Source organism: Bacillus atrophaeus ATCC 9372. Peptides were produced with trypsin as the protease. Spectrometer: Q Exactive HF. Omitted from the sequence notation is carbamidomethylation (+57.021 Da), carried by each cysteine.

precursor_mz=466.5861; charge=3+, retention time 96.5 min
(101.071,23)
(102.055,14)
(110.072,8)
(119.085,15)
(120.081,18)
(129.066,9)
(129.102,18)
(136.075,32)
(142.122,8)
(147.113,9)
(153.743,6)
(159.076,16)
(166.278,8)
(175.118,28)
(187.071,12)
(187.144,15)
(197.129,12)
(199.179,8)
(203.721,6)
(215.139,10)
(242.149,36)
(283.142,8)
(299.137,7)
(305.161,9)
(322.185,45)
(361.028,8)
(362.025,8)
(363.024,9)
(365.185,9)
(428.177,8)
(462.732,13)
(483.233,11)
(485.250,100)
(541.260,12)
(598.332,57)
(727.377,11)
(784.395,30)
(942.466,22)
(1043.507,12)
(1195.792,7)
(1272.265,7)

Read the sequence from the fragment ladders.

At charge 3+, a precursor m/z of 466.5861 gives a neutral mass of 1396.736 Da.

In the y series, reading runs from the C-terminus and begins at water plus a proton (19.018):
y1 175.118: +156.100 = R
y2 322.185: +147.067 = F
y3 485.250: +163.065 = Y
y4 598.332: +113.082 = L/I
y5 727.377: +129.045 = E
y6 784.395: +57.018 = G
y8 942.466: +158.071 = a gap that may be A + S, or G + T (this step gives no order)
y9 1043.507: +101.041 = T
Gap between the last y ion and the whole peptide (MH+): 354.24 = an open gap

b series, N-terminal residue first, counted from a proton (1.007):
b? 129.066: +128.059 = a gap that may be Q, or A + G (this step gives no order)
b? 242.149: +113.083 = L/I

b 242.149 plus y 1043.507 differs from the neutral mass plus two protons by 113.10 = L/I

So far the sequence reads [gap 128.059]LLT[gap 158.071]GELYFR, with masses in place of the unread parts. Leu and Ile weigh the same, so both are written L.

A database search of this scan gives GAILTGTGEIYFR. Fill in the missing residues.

128.059: GA, 128.059 by calculation
158.071: GT, 158.069 by calculation
The whole peptide comes to 1396.735 Da, against 1396.736 measured.

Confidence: very strong, 99%
Fragment assignments: [(175.118, "y1"), (322.185, "y2"), (485.250, "y3"), (598.332, "y4"), (727.377, "y5"), (784.395, "y6"), (942.466, "y8"), (1043.507, "y9"), (129.066, "b2"), (242.149, "b3"), (305.161, "y2-NH3"), (462.732, "y8-H2O++"), (101.071, "a2"), (159.076, "int. TG"), (187.071, "int. GE"), (187.144, "int. LT-CO"), (197.129, "int. LT-H2O"), (215.139, "int. LT"), (102.055, "E immonium"), (120.081, "F immonium"), (136.075, "Y immonium")]